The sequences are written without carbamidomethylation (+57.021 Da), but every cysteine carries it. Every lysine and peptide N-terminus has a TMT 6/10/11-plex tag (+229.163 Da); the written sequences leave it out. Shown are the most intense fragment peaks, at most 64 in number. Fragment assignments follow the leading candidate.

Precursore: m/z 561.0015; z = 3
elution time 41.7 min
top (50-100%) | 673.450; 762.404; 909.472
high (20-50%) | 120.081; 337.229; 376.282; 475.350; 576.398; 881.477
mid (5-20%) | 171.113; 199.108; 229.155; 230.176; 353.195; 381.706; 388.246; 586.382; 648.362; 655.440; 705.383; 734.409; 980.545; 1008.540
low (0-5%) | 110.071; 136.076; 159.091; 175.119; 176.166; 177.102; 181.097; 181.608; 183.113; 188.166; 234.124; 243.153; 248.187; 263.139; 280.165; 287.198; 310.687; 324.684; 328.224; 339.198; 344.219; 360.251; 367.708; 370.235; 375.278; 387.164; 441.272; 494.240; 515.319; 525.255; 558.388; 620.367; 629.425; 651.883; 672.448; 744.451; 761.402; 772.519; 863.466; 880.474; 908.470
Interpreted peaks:
  376.282 y1+
  475.350 y2+
  576.398 y3+
  673.450 y4+
  337.229 y4++
  772.519 y5+
  287.198 b1+
  388.246 b2+
  648.362 b4+
  705.383 b5+
  762.404 b6+
  909.472 b7+
  1008.540 b8+
  558.388 y3-H2O+
  655.440 y4-H2O+
  328.224 y4-H2O++
  370.235 b2-H2O+
  360.251 a2+
  620.367 a4+
  734.409 a6+
  881.477 a7+
  980.545 a8+
  171.113 internal-TP-CO
  181.097 internal-TP-H2O
  199.108 internal-TP
  120.081 imm(F)
  136.076 imm(Y)
Candidate: GTPYGGFVPTVK
How sure: 99%
Chemical formula: C74[13C]8H127N15[15N]2O20
Calculated monoisotopic mass: 1679.9652 Da
Precursor error: +10.4 ppm
Explained intensity: 83%
Protein match: Altronate dehydratase (uxaA, P42604)
Residues: 417-428
Taxon: Escherichia coli
Measured neutral mass: 1679.983 Da
Stretches of unproven order: P3-Y4

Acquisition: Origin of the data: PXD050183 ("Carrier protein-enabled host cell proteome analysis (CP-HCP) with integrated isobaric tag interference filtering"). Derived from Escherichia coli. Sample conditions: strain: DH5-alpha; material: cell lysate digest; medium: LB broth. Cleaved with trypsin. Note that the data were acquired on Orbitrap Fusion with HCD fragmentation.